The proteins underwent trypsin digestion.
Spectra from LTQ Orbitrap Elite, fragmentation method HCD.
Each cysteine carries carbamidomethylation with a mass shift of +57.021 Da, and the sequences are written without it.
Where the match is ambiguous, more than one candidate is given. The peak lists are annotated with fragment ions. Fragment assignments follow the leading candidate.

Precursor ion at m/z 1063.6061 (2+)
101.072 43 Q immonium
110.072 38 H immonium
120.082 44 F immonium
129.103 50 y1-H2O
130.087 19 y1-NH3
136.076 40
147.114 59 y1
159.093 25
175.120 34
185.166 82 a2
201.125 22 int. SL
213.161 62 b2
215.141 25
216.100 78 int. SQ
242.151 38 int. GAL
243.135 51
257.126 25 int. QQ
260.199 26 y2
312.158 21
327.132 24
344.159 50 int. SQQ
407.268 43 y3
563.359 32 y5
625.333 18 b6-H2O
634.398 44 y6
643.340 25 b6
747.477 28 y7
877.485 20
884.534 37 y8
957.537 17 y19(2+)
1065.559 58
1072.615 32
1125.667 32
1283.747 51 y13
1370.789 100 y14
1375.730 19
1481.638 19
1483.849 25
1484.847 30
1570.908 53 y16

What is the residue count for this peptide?
It contains 21 residues.

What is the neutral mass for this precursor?
The value is 2125.198 Da, the product of (m/z − 1.00728) and 2.

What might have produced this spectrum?
IVSQQSLSGTGALHLAGVFIK (99%)

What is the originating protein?
Aspartate aminotransferase (AAT21, Q59N40), residues 98 to 118.

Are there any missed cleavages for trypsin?
Count: 0.